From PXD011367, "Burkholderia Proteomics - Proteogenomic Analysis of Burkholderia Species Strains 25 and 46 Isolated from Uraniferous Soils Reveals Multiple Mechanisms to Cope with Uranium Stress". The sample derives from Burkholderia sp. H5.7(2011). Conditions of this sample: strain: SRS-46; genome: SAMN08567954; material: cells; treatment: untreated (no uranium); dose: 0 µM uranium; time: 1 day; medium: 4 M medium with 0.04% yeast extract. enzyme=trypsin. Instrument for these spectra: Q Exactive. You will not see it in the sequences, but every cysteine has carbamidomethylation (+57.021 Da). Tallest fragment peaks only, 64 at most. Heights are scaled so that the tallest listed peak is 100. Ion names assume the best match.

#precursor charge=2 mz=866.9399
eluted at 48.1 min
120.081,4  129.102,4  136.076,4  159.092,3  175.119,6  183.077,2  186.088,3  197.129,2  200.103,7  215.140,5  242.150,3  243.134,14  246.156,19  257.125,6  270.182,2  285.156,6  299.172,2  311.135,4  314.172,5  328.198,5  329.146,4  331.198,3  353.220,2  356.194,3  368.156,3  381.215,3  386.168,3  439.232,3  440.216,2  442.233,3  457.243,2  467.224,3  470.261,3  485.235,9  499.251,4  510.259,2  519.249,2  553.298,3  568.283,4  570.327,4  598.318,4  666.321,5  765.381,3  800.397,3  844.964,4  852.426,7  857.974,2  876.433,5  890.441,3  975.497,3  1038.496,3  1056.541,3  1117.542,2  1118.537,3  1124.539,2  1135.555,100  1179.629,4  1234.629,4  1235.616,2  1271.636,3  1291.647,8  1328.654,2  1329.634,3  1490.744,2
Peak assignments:
175.12	y1
246.16	y2
519.25	y5
666.32	y6
765.38	y7
852.43	y8
1038.50	y9
1135.56	y10
568.28	y10^2
1234.63	y11
1291.65	y12
1490.74	y14
243.13	b2
314.17	b3
442.23	b4
499.25	b5
598.32	b6
1117.54	y10-H2O
1118.54	y10-NH3
215.14	a2
570.33	a6
186.09	int(QG)
197.13	int(VP)
200.10	int(AQ)
257.13	int(AQG)
285.16	int(QGV)
311.14	int(EAQ-H2O)
329.15	int(EAQ)
356.19	int(AQGV)
386.17	int(EAQG)
120.08	Imm-F
159.09	Imm-W
First choice: IEAQGVPWSVFTGDAR
ID confidence: very high
Formula: C78H117N21O24
Calculated mass: 1731.8580 Da
Bonds covered: 12 of 15
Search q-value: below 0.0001
Precursor neutral mass: 1731.865 Da
Residues the ladder does not order: I1-E2, T12-D14